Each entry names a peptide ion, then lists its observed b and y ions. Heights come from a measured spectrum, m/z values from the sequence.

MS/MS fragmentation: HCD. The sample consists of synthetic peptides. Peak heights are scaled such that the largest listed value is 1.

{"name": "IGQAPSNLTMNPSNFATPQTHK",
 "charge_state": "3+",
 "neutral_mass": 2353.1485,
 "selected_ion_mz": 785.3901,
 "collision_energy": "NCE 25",
 "peakList": {"147.113": [0.05, "y1"],"171.113": [0.04, "b2"],"284.172": [0.04, "y2"],"299.171": [0.12, "b3"],"305.669": [0.06, "y5++"],"356.193": [0.04, "y6++"],"370.208": [0.38, "b4"],"385.219": [0.06, "y3"],"465.246": [0.05, "y8++"],"522.267": [0.08, "y9++"],"610.331": [0.64, "y5"],"614.309": [0.22, "y11++"],"671.331": [0.12, "y12++"],"711.378": [0.28, "y6"],"782.416": [0.28, "y7"],"787.375": [0.06, "y14++"],"929.484": [0.21, "y8"],"992.981": [1.00, "y18++"],"1013.508": [0.06, "b10"],"1043.527": [0.18, "y9"],"1127.551": [0.14, "b11"],"1130.559": [0.10, "y10"],"1227.612": [0.22, "y11"],"1341.655": [0.06, "y12"]}}

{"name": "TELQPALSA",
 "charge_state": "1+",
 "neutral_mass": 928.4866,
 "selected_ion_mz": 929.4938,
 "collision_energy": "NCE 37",
 "peakList": {"177.087": [0.14, "y2"],"231.098": [1.00, "b2"],"290.171": [0.10, "y3"],"344.182": [0.21, "b3"],"361.208": [0.09, "y4"],"458.261": [0.22, "y5"],"472.240": [0.03, "b4"],"569.293": [0.01, "b5"],"640.330": [0.01, "b6"],"753.414": [0.01, "b7"]}}

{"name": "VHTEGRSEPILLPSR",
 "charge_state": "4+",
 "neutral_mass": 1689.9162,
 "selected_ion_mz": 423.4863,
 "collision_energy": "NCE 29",
 "peakList": {"175.119": [0.18, "y1"],"180.106": [0.13, "y3++"],"236.648": [0.03, "y4++"],"237.135": [0.29, "b2"],"262.151": [0.09, "y2"],"338.182": [0.03, "b3"],"359.204": [1.00, "y3"],"384.193": [0.01, "b7++"],"448.715": [0.21, "b8++"],"472.288": [0.22, "y4"],"497.241": [0.44, "b9++"],"531.290": [0.07, "y14+++"],"553.783": [0.31, "b10++"],"585.372": [0.12, "y5"],"610.325": [0.07, "b11++"],"896.422": [0.09, "b8"],"993.475": [0.01, "b9"],"1106.559": [0.08, "b10"]}}

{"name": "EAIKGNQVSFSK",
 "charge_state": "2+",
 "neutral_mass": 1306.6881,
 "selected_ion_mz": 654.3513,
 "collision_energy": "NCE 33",
 "peakList": {"147.113": [0.25, "y1"],"201.087": [0.65, "b2"],"234.145": [0.55, "y2"],"314.171": [0.09, "b3"],"371.198": [0.04, "b7++"],"381.213": [0.27, "y3"],"420.732": [0.01, "b8++"],"442.266": [0.02, "b4"],"464.248": [0.03, "b9++"],"468.245": [0.46, "y4"],"497.769": [0.61, "y9++"],"499.287": [0.06, "b5"],"554.311": [0.27, "y10++"],"567.314": [0.14, "y5"],"589.830": [0.11, "y11++"],"613.330": [0.03, "b6"],"695.372": [0.07, "y6"],"741.389": [0.07, "b7"],"809.415": [0.10, "y7"],"840.457": [0.04, "b8"],"866.437": [1.00, "y8"],"927.489": [0.04, "b9"],"994.532": [0.48, "y9"],"1074.558": [0.03, "b10"],"1107.616": [0.07, "y10"],"1161.590": [0.02, "b11"],"1178.653": [0.01, "y11"]}}

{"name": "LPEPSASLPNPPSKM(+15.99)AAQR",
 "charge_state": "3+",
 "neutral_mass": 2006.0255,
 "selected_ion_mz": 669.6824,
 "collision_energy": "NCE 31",
 "peakList": {"175.119": [0.04, "y1"],"211.144": [0.26, "b2"],"340.187": [0.28, "b3"],"374.215": [0.01, "y3"],"445.252": [0.04, "y4"],"452.737": [0.04, "y8++"],"501.263": [0.65, "y9++"],"558.285": [0.03, "y10++"],"592.287": [0.04, "y5"],"595.309": [0.02, "b6"],"606.811": [0.45, "y11++"],"663.353": [0.12, "y12++"],"682.341": [0.06, "b7"],"706.869": [0.21, "y13++"],"720.382": [0.01, "y6"],"742.388": [0.14, "y14++"],"785.904": [0.26, "y15++"],"795.425": [0.11, "b8"],"807.414": [0.03, "y7"],"834.430": [1.00, "y16++"],"898.952": [0.17, "y17++"],"904.467": [0.14, "y8"],"947.478": [0.07, "y18++"],"1001.520": [0.20, "y9"],"1006.520": [0.08, "b10"],"1115.563": [0.04, "y10"],"1212.615": [0.21, "y11"]}}